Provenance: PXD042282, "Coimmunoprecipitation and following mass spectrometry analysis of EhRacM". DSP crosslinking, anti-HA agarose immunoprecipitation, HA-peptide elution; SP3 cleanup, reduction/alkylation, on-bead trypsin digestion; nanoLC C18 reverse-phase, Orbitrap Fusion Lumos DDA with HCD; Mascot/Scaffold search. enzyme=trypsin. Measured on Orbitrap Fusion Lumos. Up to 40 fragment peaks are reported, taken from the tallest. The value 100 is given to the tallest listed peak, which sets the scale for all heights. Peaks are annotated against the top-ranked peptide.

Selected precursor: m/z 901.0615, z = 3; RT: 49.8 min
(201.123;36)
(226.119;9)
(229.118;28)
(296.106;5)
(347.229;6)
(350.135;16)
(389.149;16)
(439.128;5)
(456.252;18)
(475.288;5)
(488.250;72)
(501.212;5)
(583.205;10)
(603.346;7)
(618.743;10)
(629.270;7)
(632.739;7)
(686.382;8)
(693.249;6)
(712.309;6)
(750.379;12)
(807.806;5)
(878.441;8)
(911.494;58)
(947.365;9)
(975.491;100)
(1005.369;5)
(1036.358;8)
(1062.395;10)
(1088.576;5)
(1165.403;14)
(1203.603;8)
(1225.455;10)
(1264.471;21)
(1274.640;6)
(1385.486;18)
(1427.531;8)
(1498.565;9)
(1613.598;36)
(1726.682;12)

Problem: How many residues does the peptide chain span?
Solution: Number of residues: 22.

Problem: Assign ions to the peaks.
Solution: 347.229 y3; 475.288 y4; 603.346 y5; 750.379 y6; 878.441 y7; 975.491 y8; 488.250 y8++; 1088.576 y9; 1203.603 y10; 1274.640 y11; 229.118 b2; 389.149 b3; 1005.369 b8; 1165.403 b9; 583.205 b9++; 1264.471 b10; 632.739 b10++; 1427.531 b11; 1498.565 b12; 1613.598 b13; 1726.682 b14; 686.382 y6-CH4SO; 911.494 y8-CH4SO; 456.252 y8-CH4SO++; 201.123 a2; 226.119 internal PQ; 350.135 internal YAD; 439.128 internal C[Carbamidomethyl]YD; 501.212 internal PQM[Oxidation]Q; 629.270 internal PQM[Oxidation]QQ

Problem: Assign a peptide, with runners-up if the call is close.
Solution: VEC[Carbamidomethyl]YDSNHC[Carbamidomethyl]VYADIPQM[Oxidation]QQTVK
Confidence in the match: firm

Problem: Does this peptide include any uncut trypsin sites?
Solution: Zero missed sites.

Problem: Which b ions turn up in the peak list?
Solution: b2, b3, b8, b9, b10, b11, b12, b13 and b14.